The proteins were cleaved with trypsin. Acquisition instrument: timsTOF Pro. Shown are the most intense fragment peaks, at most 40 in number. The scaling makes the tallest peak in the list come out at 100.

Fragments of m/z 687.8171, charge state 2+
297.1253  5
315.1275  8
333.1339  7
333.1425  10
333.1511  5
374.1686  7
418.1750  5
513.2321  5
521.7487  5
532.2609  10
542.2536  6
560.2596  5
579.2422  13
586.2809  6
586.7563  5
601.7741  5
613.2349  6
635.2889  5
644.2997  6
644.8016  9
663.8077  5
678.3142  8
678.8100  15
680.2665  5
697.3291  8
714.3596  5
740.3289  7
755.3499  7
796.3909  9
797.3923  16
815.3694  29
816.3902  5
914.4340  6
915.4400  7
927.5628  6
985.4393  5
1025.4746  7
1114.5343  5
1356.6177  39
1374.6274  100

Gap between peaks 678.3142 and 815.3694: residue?
The distance between the peaks is 137.0552, which fits the residue mass of histidine (H), 137.0589.

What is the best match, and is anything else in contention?
SSSAQVHVMDEGK (confidence 99%)

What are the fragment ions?
315.1275 -> b4-H2O+ | 333.1425 -> b4+ | 374.1686 -> int. SSAQ | 513.2321 -> y9-NH3++ | 521.7487 -> y9++ | 542.2536 -> b6-H2O+ | 560.2596 -> b6+ | 579.2422 -> y5+ | 635.2889 -> y12-H2O++ | 644.2997 -> y12++ | 678.3142 -> y6+ | 678.8100 -> prec-H2O++ | 697.3291 -> b7+ | 796.3909 -> b8+ | 815.3694 -> y7+ | 914.4340 -> y8+ | 915.4400 -> y8+ iso1 | 1025.4746 -> y9-NH3+ | 1374.6274 -> prec+

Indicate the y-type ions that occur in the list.
y5, y6, y7, y8, y9 and y12.

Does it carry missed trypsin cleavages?
Missed cleavages: none.

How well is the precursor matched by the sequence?
The computed m/z is 687.8195; the error is therefore -3.5 ppm.

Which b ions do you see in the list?
b4, b6, b7 and b8.